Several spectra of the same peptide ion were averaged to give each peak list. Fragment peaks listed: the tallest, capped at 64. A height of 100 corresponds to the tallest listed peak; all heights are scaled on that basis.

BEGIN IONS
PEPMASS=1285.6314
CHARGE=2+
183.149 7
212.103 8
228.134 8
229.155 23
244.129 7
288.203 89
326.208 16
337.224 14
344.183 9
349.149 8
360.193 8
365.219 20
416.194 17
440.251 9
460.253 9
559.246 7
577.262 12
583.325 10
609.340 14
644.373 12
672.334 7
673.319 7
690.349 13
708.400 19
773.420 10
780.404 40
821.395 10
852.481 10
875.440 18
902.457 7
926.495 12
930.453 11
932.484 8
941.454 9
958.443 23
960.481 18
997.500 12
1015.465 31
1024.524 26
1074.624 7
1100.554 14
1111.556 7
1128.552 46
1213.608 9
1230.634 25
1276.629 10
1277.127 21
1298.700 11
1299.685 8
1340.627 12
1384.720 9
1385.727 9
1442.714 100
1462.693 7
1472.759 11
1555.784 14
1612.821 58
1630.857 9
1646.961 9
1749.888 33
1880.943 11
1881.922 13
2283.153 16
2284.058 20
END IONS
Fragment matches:
y2 +LR	288.203
y4 +GD	460.253
y6 +AL	644.373
y7 +E	773.420
y8 +E	902.457
y11 +QSL	1230.634
y13 +PD	1442.714
y14 +L	1555.784
y15 +G	1612.821
y16 +H	1749.888
y16(2+)	875.440
y17 +M	1880.943
y18(2+) +L	997.500
y20(2+) +LD	1111.556
b3 +SFN	349.149
b5 +LD	577.262
b6 +L	690.349
b7 +M	821.395
b8 +H	958.443
b9 +G	1015.465
b10 +L	1128.552
b12 +PD	1340.627
y11-NH3	1213.608
b5-H2O	559.246
b6-H2O	672.334
a8	930.453
a10	1100.554
precursor-H2O(2+)	1276.629
precursor-NH3(2+)	1277.127
int NL	228.134
y17 isotope	1881.922
Sequence: SFNLDLMHGLPDQSLEEALGDLR
Conf.: 99%
Could also be: none in contention
Molecular formula: C111H176N30O38S
Calculated mass: 2569.2483 Da
Matched intensity: 61%
Backbone bonds with an ion: 13 of 22
Order not fixed by the main ion series: S1-N3, L4-D5, P11-D12, Q13-L15, A18-L19, G20-D21, L22-R23

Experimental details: This sample is of Escherichia coli origin. MS/MS fragmentation: HCD.